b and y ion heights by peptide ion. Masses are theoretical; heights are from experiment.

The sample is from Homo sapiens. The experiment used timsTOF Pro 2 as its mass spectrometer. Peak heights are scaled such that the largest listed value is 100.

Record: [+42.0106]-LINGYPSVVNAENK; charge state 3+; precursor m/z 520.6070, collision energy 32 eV
288.143	82	y5^2
589.296	98	y11^2
603.314	50	b5
646.318	100	y12^2
702.859	96	y13^2

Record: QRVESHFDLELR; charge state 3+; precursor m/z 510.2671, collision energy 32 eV
285.167	41	b2
288.203	30	y2
369.188	36	b6^2
384.235	14	b3
442.722	55	b7^2
500.236	39	b8^2
513.278	100	b4
530.330	34	y4
600.310	48	b5
645.357	12	y5
792.425	48	y6
884.437	28	b7

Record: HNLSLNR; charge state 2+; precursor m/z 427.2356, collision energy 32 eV
402.246	100	y3
489.278	48	y4
602.362	74	y5
679.352	100	b6
716.405	57	y6

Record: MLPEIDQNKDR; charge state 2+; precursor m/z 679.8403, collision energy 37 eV
290.146	16	y2
471.227	23	b4
532.284	3	y4
775.369	100	y6
827.397	24	b7
888.453	3	y7
1017.496	26	y8

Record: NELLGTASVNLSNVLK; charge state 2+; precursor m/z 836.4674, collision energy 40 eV
244.093	100	b2
260.197	46	y2
357.177	20	b3
359.265	60	y3
470.261	36	b4
527.282	44	b5
560.340	36	y5
628.330	37	b6
673.424	57	y6
699.367	34	b7
787.467	35	y7
886.536	20	y8
973.568	48	y9
1044.605	16	y10
1112.595	16	b11
1145.652	27	y11
1202.674	41	y12
1315.758	6	y13

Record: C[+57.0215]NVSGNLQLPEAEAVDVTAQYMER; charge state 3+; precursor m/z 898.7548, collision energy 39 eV
706.330	8	y12^2
797.361	82	y6
806.370	46	y14^2
873.388	52	b8
898.409	100	y7
911.438	72	y16^2
1083.525	63	b10
1089.031	57	y19^2
1117.542	28	y20^2
1210.592	19	y22^2
1283.605	61	b12
1411.652	40	y12
1412.647	66	b13

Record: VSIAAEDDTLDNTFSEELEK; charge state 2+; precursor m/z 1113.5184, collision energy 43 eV
276.155	100	y2
371.229	56	b4
518.282	40	y4
686.336	89	b7
734.357	24	y6
881.425	76	y7
902.410	75	b9
1015.494	71	b10
1324.627	61	y11

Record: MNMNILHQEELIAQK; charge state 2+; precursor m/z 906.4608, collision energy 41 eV
346.208	58	y3
377.131	62	b3
491.174	100	b4
572.377	59	y5
604.258	73	b5
701.419	67	y6
830.462	59	y7
854.401	24	b7
958.520	27	y8
982.460	88	b8
1095.579	12	y9
1208.663	11	y10
1240.545	64	b10